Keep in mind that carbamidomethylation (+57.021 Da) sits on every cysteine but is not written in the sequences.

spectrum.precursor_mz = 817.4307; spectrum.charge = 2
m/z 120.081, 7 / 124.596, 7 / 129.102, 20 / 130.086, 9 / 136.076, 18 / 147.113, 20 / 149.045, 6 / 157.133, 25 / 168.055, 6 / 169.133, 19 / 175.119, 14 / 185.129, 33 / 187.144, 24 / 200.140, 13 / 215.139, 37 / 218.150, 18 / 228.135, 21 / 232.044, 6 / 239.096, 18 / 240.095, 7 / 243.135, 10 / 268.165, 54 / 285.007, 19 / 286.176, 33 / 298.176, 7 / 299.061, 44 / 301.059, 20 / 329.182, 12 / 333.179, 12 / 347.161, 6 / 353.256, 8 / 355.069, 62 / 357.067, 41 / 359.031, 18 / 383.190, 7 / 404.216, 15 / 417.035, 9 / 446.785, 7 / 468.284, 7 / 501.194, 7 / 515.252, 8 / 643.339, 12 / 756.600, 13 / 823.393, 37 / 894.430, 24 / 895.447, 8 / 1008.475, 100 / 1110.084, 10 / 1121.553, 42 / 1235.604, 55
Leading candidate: ALTLNLNAYQQADAK (prob. 99%)
Molecular formula: C71H116N20O24
Precursor error: -0.2 ppm
From protein: Tetratricopeptide repeat-containing protein (SAMN05444388_10838, A0A1M5R707)
Protein positions: 361-375
Neutral mass: 1632.847 Da
Residues whose order the peaks leave open: A1-L2, Y9-Q11
Interpreted peaks: y1-H2O = 129.102; y1-NH3 = 130.086; immonium Y = 136.076; y1 = 147.113; a2 = 157.133; b2 = 185.129; internal LT-CO = 187.144; y2-H2O = 200.140; internal LT = 215.139; y2 = 218.150; internal LN = 228.135; b3-H2O = 268.165; b3 = 286.176; internal TLN = 329.182; y3 = 333.179; y4 = 404.216; y5-NH3 = 515.252; y7 = 823.393; y8 = 894.430; y9 = 1008.475; y10 = 1121.553; y11 = 1235.604

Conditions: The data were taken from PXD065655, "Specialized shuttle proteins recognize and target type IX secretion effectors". This one is from Flavobacterium johnsoniae. The study asks which PorP/SprF-like shuttle proteins recognize Type B C-terminal domains (CTDs) of type IX secretion substrates in Flavobacterium johnsoniae. Strains producing sfGFP fused to various CTDs, or periplasmic sfGFP as a control, were cross-linked and anti-GFP pull-downs were analysed by label-free quantitative proteomics, with three biological replicates each injected three times. Recorded for this sample: strain: CJ1827 (streptomycin-resistant derivative of ATCC 17061); material: cell lysate; medium: Casitone Yeast Extract (CYE); extract: anti-GFP co-immunoprecipitation after DSSO cross-linking. The protein sample was treated with trypsin for digestion. For these measurements the instrument was Q Exactive Plus. The software merged each recognised isotope cluster into one peak at charge 1.